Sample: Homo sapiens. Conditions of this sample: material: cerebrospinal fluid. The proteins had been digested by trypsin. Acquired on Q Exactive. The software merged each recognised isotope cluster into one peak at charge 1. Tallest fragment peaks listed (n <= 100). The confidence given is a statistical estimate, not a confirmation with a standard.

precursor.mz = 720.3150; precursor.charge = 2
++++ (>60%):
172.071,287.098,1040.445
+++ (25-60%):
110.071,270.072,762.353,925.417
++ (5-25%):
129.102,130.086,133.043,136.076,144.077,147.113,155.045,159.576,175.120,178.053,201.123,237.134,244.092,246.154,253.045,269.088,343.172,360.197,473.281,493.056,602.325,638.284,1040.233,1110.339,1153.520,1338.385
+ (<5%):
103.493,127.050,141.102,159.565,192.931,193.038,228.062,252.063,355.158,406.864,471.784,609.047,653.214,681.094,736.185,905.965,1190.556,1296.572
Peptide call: NGDIDYC[Carbamidomethyl]ELNAR - very high, 99%
PTMs: carbamidomethylation on C7 | Theoretical neutral mass: 1438.6147 Da | Matched intensity: 72% | From protein: Neurexin-1 (NRXN1, Q9ULB1) | Residues: 885-896 | Protein's organism: Homo sapiens | Neutral mass: 1438.615 Da
Peak labels: 133.043 [immonium C(cam)] | 136.076 [immonium Y] | 144.077 [a2] | 155.045 [b2-NH3] | 172.071 [b2] | 175.120 [y1] | 246.154 [y2] | 269.088 [b3-H2O] | 270.072 [b3-NH3] | 287.098 [b3] | 343.172 [y3-NH3] | 360.197 [y3] | 473.281 [y4] | 602.325 [y5] | 762.353 [y6] | 925.417 [y7] | 1040.445 [y8] | 1153.520 [y9]